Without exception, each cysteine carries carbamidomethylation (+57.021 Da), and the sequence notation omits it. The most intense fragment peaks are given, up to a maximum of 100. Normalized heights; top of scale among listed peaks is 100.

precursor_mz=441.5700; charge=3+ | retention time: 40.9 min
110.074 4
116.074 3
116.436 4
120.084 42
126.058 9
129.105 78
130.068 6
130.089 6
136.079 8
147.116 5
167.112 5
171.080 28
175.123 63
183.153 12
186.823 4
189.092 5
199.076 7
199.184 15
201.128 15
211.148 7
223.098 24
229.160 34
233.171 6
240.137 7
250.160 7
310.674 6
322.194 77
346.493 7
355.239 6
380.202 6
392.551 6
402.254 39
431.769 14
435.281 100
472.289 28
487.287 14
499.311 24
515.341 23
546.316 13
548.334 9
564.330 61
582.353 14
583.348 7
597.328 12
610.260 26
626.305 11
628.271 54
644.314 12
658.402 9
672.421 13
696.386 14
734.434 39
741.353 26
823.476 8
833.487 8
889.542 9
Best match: [Carbamyl]-LREGQNFIFR
Estimated confidence: about even, 60%
Close rivals: other, about even, 40%
Precursor neutral mass: 1321.688 Da
Annotation:
| m/z | ion |
|---|---|
| 696.39 | y5+ |
| 741.35 | b6+ |
| 564.33 | y4-H2O+ |

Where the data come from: The sample is from Homo sapiens. Cleavage enzyme: trypsin. The spectra were recorded with HCD fragmentation.